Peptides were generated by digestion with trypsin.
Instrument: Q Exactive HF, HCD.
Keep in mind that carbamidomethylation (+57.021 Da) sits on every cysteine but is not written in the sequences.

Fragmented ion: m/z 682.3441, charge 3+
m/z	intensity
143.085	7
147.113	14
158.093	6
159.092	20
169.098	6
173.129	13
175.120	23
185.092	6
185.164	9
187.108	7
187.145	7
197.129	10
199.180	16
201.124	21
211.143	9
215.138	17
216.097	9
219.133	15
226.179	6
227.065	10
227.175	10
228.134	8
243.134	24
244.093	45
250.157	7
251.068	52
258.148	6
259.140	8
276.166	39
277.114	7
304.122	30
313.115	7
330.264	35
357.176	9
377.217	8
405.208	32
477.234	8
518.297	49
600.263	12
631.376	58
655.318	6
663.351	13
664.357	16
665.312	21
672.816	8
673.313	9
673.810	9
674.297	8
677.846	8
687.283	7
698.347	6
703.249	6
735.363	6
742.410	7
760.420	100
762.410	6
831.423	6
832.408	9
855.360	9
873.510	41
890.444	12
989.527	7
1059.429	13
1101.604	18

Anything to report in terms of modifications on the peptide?
No modification to report.

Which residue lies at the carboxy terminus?
Arginine (R)

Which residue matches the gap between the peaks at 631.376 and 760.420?
Gap of 129.044 observed, consistent with residue mass 129.043 for glutamate (E).

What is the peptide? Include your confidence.
  DQINESWADLLELIETR, 0.99

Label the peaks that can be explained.
158.093 y1-NH3+
159.092 W immonium
175.120 y1+
199.180 internal-LL-CO
215.138 internal-LE-CO
216.097 a2+
227.065 b2-NH3+
227.175 internal-LL
228.134 internal-IN
243.134 internal-LE
244.093 b2+
259.140 y2-NH3+
276.166 y2+
357.176 b3+
405.208 y3+
518.297 y4+
600.263 b5+
631.376 y5+
687.283 b6+
742.410 y6-H2O+
760.420 y6+
855.360 b7-H2O+
873.510 y7+
1059.429 b9+
1101.604 y9+

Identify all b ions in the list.
b2, b3, b5, b6 and b9.

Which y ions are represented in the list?
y1, y2, y3, y4, y5, y6, y7 and y9.

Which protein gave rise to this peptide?
Spectrin beta chain (pdam_00022327, A0A3M6TEK8, Pocillopora damicornis), residues 1698 to 1714; number of other genes with the same peptide: 1.

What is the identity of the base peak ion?
The peak at m/z 760.420 is assigned to y6+, which represents the last 6 residues (ELIETR), charge 1+.